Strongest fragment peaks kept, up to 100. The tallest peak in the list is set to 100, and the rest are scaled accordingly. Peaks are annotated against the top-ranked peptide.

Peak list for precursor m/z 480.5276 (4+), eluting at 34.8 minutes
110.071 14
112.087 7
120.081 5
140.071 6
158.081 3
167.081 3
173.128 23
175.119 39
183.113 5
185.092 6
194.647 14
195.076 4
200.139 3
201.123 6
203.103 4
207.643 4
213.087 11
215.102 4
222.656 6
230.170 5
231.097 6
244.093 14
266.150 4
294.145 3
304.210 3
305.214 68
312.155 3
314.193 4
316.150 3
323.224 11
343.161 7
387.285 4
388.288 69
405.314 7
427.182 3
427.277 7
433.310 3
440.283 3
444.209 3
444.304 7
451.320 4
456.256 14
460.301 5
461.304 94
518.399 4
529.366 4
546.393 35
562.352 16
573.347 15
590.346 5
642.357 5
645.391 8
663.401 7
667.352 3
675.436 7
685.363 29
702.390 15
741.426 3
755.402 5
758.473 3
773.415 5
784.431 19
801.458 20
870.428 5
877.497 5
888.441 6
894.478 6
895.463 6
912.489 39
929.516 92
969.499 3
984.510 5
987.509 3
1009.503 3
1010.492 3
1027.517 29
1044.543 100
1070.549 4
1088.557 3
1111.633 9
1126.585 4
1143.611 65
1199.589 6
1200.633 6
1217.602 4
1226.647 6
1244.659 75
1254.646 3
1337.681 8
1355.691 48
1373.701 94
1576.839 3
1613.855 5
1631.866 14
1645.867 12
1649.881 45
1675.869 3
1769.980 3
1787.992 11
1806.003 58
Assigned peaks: y1 at 175.119, y3 at 444.304, y3++ at 222.656, y4 at 573.347, y5 at 702.390, y6 at 801.458, y7 at 929.516, y8 at 1044.543, y9 at 1143.611, y10 at 1244.659, y11 at 1373.701, y12 at 1806.003, b2 at 546.393, b3 at 675.436, y2-NH3 at 314.193, y3-NH3 at 427.277, y5-NH3 at 685.363, y6-NH3 at 784.431, y7-NH3 at 912.489, y7-H2O++ at 456.256, y8-NH3 at 1027.517, y9-NH3 at 1126.585, y10-H2O at 1226.647, y11-H2O at 1355.691, y12-H2O at 1787.992, b2-NH3 at 529.366, b4-H2O at 758.473, a2 at 518.399, internal TV-CO at 173.128, internal TV-H2O at 183.113, internal TV at 201.123, internal ET-CO at 203.103, internal ET-H2O at 213.087, internal VD at 215.102, internal ET at 231.097, internal DQ at 244.093, internal TVD at 316.150, internal VDQ at 343.161, internal TVDQ at 444.209, internal K(tmtpro)E at 562.352, internal K(tmtpro)ET-H2O at 645.391, internal K(tmtpro)ET at 663.401, immonium R-NH3 at 112.087, whole tag at 305.214
Best match: IK(tmtpro)ETVDQVEELRR
Conf.: very high, 99%
Also possible: none close
Modifications: a TMTpro tag on K2
Monoisotopic mass: 1918.0808 Da
Mass error: +0.2 ppm
Explained intensity: 68%
Bond coverage: 11 of 12
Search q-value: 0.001
Neutral mass: 1918.081 Da
Order not shown by the fragments: L11-R12

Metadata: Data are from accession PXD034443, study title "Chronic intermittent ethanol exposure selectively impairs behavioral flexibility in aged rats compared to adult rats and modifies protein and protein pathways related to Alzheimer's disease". The biological material was derived from Rattus norvegicus. Sample conditions: material: hippocampus; time: young adult (8 weeks old at start); tmt mix: ethanol gavage and water gavage rats; fraction: 14. Peptides were generated by digestion with trypsin. Acquired on Q Exactive HF.